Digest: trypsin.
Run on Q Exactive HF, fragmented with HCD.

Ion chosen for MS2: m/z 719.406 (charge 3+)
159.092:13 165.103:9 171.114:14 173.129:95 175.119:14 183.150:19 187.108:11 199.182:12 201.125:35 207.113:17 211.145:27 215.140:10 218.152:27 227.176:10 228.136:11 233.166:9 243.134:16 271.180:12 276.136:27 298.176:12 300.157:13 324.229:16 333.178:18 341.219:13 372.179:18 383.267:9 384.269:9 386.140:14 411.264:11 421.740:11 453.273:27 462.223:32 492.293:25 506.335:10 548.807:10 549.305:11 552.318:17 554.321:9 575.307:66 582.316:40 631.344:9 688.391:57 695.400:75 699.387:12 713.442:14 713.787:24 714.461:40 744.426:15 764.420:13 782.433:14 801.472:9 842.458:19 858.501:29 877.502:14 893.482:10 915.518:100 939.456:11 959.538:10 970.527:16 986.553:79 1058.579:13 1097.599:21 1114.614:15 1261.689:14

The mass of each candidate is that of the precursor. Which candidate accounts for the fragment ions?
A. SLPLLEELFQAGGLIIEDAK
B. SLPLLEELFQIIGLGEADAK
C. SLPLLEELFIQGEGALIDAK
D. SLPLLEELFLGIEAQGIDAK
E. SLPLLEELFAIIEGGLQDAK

It is A, SLPLLEELFQAGGLIIEDAK.

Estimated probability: 99%
Fragment ions: 218.152 = y2 | 333.178 = y3 | 462.223 = y4 | 575.307 = y5 | 688.391 = y6 | 801.472 = y7 | 858.501 = y8 | 915.518 = y9 | 986.553 = y10 | 1114.614 = y11 | 1261.689 = y12 | 631.344 = y12^2 | 201.125 = b2 | 298.176 = b3 | 411.264 = b4 | 782.433 = b7 | 1097.599 = y11-NH3 | 548.807 = y11-H2O^2 | 549.305 = y11-NH3^2 | 506.335 = b5-H2O | 764.420 = b7-H2O | 877.502 = b8-H2O | 173.129 = a2 | 383.267 = a4 | 171.114 = internal-GL | 183.150 = internal-LP-CO | 199.182 = internal-LL-CO | 211.145 = internal-LP | 215.140 = internal-LE-CO | 227.176 = internal-LL | 228.136 = internal-GGL | 243.134 = internal-LE | 276.136 = internal-FQ | 324.229 = internal-LPL | 341.219 = internal-GGLI | 372.179 = internal-LEE | 453.273 = internal-PLLE | 582.316 = internal-PLLEE | 695.400 = internal-PLLEEL